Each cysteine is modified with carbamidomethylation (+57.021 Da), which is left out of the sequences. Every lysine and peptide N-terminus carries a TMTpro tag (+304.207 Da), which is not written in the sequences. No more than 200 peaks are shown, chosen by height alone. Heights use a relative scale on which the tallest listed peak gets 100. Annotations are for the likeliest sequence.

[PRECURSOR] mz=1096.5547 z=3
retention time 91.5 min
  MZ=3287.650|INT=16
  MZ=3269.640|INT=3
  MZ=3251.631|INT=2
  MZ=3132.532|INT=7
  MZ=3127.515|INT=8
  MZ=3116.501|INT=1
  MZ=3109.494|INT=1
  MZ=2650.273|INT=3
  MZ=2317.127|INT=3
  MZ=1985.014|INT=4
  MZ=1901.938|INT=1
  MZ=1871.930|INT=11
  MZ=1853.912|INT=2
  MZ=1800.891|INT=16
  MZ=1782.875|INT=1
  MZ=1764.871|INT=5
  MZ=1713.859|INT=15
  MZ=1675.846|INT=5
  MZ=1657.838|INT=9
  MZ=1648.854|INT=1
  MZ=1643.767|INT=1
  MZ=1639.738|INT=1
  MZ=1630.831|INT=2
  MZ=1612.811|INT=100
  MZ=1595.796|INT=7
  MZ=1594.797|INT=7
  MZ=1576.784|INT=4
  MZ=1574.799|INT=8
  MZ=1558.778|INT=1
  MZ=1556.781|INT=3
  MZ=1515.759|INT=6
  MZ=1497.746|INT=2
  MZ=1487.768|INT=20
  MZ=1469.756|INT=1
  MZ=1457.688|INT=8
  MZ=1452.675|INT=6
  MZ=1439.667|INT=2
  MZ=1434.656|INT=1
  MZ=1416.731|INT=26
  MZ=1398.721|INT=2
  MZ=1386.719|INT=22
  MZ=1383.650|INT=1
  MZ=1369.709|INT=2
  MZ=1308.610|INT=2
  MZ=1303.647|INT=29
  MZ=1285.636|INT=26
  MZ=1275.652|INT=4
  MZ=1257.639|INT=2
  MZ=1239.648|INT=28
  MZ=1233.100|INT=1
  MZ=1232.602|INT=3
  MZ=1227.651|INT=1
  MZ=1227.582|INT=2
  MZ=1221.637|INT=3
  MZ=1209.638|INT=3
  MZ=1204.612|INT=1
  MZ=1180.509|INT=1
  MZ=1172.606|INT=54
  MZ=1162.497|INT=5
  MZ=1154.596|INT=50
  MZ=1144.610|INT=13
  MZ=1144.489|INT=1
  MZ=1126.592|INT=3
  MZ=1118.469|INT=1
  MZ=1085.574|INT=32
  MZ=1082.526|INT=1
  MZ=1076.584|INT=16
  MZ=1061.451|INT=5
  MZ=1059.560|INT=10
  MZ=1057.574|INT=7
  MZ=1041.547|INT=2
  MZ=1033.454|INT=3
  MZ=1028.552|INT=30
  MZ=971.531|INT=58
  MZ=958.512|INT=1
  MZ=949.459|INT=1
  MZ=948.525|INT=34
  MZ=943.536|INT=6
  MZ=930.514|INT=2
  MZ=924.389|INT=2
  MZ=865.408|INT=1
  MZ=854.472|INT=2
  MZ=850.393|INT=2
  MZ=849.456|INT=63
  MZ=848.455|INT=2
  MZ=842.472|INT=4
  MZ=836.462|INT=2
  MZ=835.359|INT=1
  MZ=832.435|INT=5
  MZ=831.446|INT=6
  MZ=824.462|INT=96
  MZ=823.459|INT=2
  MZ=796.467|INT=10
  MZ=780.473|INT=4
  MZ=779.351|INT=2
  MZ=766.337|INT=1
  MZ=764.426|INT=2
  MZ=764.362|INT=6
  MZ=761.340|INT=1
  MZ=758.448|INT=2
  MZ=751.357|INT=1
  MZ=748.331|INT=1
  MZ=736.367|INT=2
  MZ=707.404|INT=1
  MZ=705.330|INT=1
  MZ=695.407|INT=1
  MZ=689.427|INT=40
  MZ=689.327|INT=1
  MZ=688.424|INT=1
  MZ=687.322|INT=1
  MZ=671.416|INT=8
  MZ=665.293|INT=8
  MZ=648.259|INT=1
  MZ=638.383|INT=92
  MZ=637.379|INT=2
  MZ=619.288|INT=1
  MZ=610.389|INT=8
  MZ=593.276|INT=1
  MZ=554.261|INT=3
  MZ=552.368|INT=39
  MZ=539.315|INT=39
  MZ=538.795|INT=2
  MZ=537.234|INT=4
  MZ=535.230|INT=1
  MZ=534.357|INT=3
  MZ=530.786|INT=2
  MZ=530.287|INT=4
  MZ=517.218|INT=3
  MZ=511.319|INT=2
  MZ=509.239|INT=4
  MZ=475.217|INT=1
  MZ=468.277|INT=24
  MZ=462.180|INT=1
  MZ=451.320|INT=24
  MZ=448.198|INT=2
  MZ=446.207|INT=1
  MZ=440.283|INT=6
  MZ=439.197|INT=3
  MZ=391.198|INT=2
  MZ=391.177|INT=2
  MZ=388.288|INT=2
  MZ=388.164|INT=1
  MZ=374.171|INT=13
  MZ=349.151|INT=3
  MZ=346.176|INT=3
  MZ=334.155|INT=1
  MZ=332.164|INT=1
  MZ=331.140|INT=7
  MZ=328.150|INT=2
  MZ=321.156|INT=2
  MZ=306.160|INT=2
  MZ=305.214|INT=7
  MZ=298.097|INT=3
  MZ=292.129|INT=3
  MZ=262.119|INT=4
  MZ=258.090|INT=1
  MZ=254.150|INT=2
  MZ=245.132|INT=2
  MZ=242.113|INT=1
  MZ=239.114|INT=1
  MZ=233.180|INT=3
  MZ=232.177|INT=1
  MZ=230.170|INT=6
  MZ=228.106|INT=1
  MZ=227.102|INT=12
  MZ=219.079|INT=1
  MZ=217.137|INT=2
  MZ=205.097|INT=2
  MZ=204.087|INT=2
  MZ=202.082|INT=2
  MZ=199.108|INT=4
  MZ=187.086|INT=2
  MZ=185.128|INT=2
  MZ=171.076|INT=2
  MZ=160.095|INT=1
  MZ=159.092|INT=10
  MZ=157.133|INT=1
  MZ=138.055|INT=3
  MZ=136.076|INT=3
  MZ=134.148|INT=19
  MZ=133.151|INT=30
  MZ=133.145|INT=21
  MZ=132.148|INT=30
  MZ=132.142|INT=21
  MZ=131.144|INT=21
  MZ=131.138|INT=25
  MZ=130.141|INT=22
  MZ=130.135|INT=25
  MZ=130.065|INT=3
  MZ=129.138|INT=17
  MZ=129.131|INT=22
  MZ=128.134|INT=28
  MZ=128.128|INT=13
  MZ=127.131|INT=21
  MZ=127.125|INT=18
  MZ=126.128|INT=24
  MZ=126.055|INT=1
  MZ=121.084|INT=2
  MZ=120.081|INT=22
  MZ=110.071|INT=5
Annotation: 1612.811: y10, 824.462: b4, 638.383: b3, 849.456: y4, 971.531: b5, 1172.606: b8, 1154.596: b8-H2O, 689.427: y3, 539.315: b2, 552.368: y2, 948.525: y5, 1085.574: b7, 1028.552: b6, 132.148: reporter, 133.151: reporter, 1303.647: b9, 128.134: reporter, 1239.648: y7, 1285.636: b9-H2O, 1416.731: b10, 131.138: reporter, 130.135: reporter, 451.320: y1, 468.277: b1, 126.128: reporter, 130.141: reporter, 1386.719: y8, 129.131: reporter, 120.081: Imm-F, 131.144: reporter, 132.142: reporter, 127.131: reporter, 133.145: reporter, 1487.768: b11, 134.148: reporter, 127.125: reporter, 129.138: reporter, 1076.584: y6, 1800.891: y12, 3287.650: parent, 1713.859: y11, 128.128: reporter, 1144.610: a8, 374.171: int(PEF), 227.102: int(PE), 1871.930: y13, 1059.560: y6-NH3, 796.467: a4, 159.092: Imm-W, 1657.838: b13-H2O, 1574.799: b12, 665.293: int(PEFYQ), 671.416: y3-H2O, 610.389: a3, 1595.796: y10-NH3, 1057.574: a7, 1594.797: y10-H2O, 305.214: cleaved tag, 831.446: y4-H2O, 1515.759: y9, 440.283: a1, 764.362: int(PEFYQV), 943.536: a5, 110.071: Imm-H, 1675.846: b13, 832.435: y4-NH3, 1985.014: y14, 537.234: int(PEFY), 1275.652: a9, 199.108: int(TP), 262.119: int(FGG), 530.287: y6-NH3^2, 1556.781: b12-H2O, 298.097: int(CH), 349.151: int(FGGS), 2317.127: y18, 2650.273: y20, 439.197: int(FYQ), 136.076: Imm-Y, 292.129: int(YQ), 1232.602: y19^2, 534.357: y2-H2O, 1221.637: y7-H2O, 930.514: y5-H2O, 511.319: a2, 391.177: int(WFG), 217.137: int(ML-CO), 1853.912: y13-H2O, 1398.721: b10-H2O, 538.795: y6^2, 448.198: int(WFGG), 1497.746: y9-H2O, 245.132: int(ML), 328.150: int(TPE), 202.082: int(GGS), 205.097: int(FG), 391.198: int(YQV), 121.084: Imm-F+i, 306.160: int(WF-CO), 185.128: int(LA), 530.786: y6-NH3^2+i, 334.155: int(WF), 332.164: int(SML), 1782.875: y12-H2O, 475.217: int(TPEF), 239.114: int(HT), 228.106: int(PE)+i, 388.164: int(QVC), 1233.100: y19^2+i, 219.079: int(SM), 160.095: Imm-W+i, 1901.938: b15, 157.133: int(LA-CO), 1469.756: b11-H2O
Peptide: YAVWFGGSMLASTPEFYQVCHTK, near certain
Molecular formula: C140[13C]14H225N31[15N]4O40S2; Calculated mass: 3286.6441 Da; Mass error: -0.5 ppm; Matched intensity: 90%; Precursor neutral mass: 3286.642 Da; Order not shown by the fragments: none

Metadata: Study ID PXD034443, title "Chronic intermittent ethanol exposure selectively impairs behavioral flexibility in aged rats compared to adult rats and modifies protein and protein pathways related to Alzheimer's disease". The sample analysed here came from Rattus norvegicus. Sample conditions: material: hippocampus; time: young adult (8 weeks old at start); tmt mix: ethanol gavage and water gavage rats; fraction: 20. The peptides come from proteins digested with trypsin. The instrument in this experiment was Q Exactive HF.